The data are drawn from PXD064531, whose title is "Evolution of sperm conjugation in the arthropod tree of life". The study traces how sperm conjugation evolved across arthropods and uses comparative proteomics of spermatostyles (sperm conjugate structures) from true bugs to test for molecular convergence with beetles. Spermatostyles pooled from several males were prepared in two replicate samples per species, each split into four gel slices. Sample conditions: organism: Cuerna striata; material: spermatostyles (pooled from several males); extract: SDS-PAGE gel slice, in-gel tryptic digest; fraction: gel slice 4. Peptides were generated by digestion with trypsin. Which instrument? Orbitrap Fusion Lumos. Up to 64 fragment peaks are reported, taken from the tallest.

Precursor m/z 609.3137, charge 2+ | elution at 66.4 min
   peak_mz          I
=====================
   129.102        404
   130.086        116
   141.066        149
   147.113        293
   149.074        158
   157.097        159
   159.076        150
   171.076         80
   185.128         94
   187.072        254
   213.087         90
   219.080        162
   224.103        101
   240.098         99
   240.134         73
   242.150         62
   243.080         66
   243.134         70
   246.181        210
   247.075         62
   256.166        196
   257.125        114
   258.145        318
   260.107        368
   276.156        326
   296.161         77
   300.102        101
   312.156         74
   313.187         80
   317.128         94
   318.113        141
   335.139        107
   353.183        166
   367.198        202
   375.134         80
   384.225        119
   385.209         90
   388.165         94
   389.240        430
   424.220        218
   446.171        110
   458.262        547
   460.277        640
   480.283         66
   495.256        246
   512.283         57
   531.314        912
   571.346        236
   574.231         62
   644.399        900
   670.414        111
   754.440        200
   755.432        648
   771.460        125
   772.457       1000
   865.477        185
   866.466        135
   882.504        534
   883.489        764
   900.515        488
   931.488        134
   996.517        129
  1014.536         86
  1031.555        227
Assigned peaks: -
Suggested sequence: no peptide assigned